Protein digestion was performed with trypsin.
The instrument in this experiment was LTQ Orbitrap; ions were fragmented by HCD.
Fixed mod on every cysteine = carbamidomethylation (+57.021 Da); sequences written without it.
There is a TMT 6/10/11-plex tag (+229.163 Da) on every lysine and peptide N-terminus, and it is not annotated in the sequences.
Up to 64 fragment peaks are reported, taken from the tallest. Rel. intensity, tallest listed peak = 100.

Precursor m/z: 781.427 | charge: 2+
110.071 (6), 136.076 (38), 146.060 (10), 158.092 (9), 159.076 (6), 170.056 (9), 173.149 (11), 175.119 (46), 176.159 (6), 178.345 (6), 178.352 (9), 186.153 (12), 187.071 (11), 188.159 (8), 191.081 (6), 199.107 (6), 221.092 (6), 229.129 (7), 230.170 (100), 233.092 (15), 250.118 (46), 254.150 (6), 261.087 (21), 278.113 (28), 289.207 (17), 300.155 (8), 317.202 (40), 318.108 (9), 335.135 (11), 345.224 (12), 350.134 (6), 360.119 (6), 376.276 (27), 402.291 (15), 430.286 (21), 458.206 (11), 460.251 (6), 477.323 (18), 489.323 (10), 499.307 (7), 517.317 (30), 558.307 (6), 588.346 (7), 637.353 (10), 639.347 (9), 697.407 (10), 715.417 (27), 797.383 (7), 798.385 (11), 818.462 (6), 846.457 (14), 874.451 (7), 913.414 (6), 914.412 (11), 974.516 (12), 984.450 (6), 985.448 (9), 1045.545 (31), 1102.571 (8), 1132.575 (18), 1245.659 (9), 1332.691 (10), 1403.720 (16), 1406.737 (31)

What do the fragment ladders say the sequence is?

Since the precursor at m/z 781.427 has charge 2+, its neutral mass is 1560.839 Da.

y series, read from the C-terminus, beginning at water plus a proton (19.018):
y1 175.119: +156.101 = R
y? 588.346: +413.227 = residues left unassigned
y? 1132.575: +544.229 = residues left unassigned
y? 1245.659: +113.084 = L/I
From the end of the y ladder to the whole peptide (MH+): 316.19 = S with the terminal +229.16

From the N-terminus, the b series, with one proton (1.007) as its origin:
b1 317.202: +316.195 = S with the terminal +229.16
b2 430.286: +113.084 = L/I
b3 517.317: +87.031 = S
b5 715.417: +198.100 = a gap that may be P + T (this step gives no order)
b6 846.457: +131.040 = M
b7 974.516: +128.059 = Q
b8 1045.545: +71.029 = A
b9 1102.571: +57.026 = G

b 1102.571 plus y 175.119 differs from the neutral mass plus two protons by 285.16 = a gap that may be V + W (this step gives no order)

Reading, N- to C-terminus: SLS[198.100 Da]MQAG[285.16 Da]R (unresolved stretches are given as masses). Any L could be I.

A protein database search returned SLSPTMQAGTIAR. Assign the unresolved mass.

PT accounts for the 198.100 gap (calc. 198.100).
TIA accounts for the 285.16 gap (calc. 285.169).
Its calculated mass is 1560.850 Da, and the precursor gives 1560.839.

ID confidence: 99%
What each peak is:
158.092  y1-NH3
175.119  y1
229.129  y2-NH3
230.170  intact tag
289.207  a1
317.202  b1
402.291  a2
430.286  b2
458.206  internal PTMQ
489.323  a3
499.307  b3-H2O
517.317  b3
588.346  y6
697.407  b5-H2O
715.417  b5
818.462  a6
846.457  b6
974.516  b7
1045.545  b8
1102.571  b9
1132.575  y11
1245.659  y12